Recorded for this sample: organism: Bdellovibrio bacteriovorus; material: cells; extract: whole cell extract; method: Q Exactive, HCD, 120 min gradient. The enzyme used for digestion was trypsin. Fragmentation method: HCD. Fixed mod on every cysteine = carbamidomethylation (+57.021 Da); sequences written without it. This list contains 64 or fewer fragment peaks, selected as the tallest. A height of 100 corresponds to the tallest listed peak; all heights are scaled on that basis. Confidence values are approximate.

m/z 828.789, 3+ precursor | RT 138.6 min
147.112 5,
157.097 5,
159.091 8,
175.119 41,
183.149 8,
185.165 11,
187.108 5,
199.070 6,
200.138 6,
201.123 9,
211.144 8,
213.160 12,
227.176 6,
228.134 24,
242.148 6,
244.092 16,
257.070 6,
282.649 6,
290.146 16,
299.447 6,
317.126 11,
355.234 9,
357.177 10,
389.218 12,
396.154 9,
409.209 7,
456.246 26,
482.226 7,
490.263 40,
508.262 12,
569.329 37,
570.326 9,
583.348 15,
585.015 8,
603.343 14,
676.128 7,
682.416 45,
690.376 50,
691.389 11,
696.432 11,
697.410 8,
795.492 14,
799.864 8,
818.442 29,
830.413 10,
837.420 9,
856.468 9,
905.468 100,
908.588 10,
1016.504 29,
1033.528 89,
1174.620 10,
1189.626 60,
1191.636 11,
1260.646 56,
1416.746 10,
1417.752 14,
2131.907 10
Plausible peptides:
- VLDGAILLLCGVAGVQSQSITVDR, probability 0.99
Formula: C107H186N30O35S; Calculated mass: 2483.3418 Da; Intensity explained: 79%; Backbone bonds with an ion: 18 of 23; Residues whose order the peaks leave open: V1-L2, D3-A5, G11-V12, G14-V15
Fragment assignments: 905.468 y8 | 1033.528 y9 | 1189.626 y11 | 1260.646 y12 | 690.376 y6 | 682.416 b7 | 175.119 y1 | 490.263 y4 | 569.329 b6 | 1016.504 y9-NH3 | 818.442 y7 | 456.246 b5 | 228.134 internal VQ | 290.146 y2 | 244.092 internal DGA | 603.343 y5 | 795.492 b8 | 1417.752 y14 iso1 | 508.262 y9-H2O²⁺ | 213.160 b2 | 389.218 y3 | 317.126 internal CGV | 185.165 a2 | 357.177 internal LDGA | 908.588 b9 | 1416.746 y14 | 201.123 internal SI | 355.234 internal GAIL | 200.138 internal VQ-CO | 242.148 internal GAI | 227.176 internal IL | 157.097 internal GV